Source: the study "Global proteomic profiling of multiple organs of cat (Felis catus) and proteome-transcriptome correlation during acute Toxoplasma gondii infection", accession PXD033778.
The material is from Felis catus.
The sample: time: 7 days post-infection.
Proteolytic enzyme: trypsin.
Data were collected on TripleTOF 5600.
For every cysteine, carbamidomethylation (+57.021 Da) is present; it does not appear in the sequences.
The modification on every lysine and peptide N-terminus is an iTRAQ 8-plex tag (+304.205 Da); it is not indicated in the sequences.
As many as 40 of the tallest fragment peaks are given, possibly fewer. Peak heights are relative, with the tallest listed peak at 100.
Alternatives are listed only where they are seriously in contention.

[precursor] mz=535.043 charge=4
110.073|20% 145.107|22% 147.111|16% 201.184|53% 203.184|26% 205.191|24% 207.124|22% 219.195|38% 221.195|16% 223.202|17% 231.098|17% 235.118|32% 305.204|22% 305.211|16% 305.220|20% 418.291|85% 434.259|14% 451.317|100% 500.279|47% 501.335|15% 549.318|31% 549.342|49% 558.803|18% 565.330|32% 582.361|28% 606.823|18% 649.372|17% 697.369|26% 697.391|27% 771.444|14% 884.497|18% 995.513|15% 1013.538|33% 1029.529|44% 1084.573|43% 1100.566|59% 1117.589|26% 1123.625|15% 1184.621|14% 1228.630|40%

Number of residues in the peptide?
Its length is 13 residues.

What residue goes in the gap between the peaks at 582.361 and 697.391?
A difference of 115.030 is observed; it matches aspartate (D), residue mass 115.027.

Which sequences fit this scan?
1. IM[Oxidation]PHTEAQIVDMK: 90%
2. IMPHTEAQIVDM[Oxidation]K: 5%
The site of the modification is ambiguous.

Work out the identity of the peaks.
110.073 = Imm-H | 305.211 = whole tag | 418.291 = b1 | 451.317 = y1 | 501.335 = b2-CH4SO | 565.330 = b2 | 582.361 = y2 | 697.391 = y3 | 1029.529 = b6 | 1100.566 = b7 | 1228.630 = b8

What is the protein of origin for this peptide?
Medium-chain acyl-CoA ligase ACSF2, mitochondrial (ACSF2, A0ABI8ADC0), residues 408 to 420.

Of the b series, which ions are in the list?
b1, b2, b6, b7 and b8.

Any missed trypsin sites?
Zero missed sites.

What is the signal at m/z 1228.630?
The peak at m/z 1228.630 is assigned to b8, which represents the first 8 residues (IMPHTEAQ), charge 1+.